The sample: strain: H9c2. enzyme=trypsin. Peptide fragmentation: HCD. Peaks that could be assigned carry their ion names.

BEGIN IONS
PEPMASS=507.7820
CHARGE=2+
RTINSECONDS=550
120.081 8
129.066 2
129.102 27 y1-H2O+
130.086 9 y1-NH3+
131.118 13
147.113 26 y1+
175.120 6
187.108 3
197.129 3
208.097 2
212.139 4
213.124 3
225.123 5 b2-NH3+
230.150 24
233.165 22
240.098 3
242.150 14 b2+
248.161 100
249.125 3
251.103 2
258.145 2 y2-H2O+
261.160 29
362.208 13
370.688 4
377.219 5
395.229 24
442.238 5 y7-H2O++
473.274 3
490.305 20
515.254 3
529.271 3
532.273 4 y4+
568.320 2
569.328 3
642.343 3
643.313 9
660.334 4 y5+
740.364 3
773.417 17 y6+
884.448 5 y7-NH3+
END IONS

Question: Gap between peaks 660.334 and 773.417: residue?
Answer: Observed difference: 113.083. Matching residue: leucine or isoleucine (L/I). Residue mass: 113.084.

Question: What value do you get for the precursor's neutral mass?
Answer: 1013.549 Da, i.e. (m/z − 1.00728) × 2.

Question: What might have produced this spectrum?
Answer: LQLQQQEK [99%]

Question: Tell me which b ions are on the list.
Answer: b2.

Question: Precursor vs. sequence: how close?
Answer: We calculate m/z 507.7826, so the error is -1.1 ppm.